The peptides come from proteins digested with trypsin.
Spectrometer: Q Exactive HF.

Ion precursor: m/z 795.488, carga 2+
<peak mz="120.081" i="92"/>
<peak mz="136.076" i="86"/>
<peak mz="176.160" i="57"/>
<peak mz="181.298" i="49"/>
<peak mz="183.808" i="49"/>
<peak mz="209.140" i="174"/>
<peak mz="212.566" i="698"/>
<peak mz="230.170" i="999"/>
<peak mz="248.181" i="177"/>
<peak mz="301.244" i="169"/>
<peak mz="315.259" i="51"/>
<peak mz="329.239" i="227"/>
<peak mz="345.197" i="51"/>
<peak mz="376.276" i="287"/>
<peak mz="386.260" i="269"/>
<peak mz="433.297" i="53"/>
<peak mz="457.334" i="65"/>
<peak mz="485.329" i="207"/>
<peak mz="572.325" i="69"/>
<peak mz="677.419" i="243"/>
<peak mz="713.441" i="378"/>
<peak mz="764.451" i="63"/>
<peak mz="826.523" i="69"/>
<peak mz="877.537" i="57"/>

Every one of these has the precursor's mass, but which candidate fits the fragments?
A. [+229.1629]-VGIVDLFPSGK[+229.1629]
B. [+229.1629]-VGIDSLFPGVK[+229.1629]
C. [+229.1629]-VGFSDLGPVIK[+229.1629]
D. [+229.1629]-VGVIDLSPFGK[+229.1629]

The answer is [+229.1629]-VGVIDLSPFGK[+229.1629], option D. Matches among the b and y ions: 8 for A, 3 for B, 3 for C and 10 for D.

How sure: 99%
Fragment annotation:
m/z 230.170: tag ion
m/z 713.441: b5
m/z 376.276: y1
m/z 386.260: b2
m/z 677.419: y4
m/z 329.239: b1
m/z 485.329: b3
m/z 301.244: a1
m/z 120.081: imm F
m/z 826.523: b6
m/z 457.334: a3
m/z 764.451: y5
m/z 877.537: y6
m/z 433.297: y2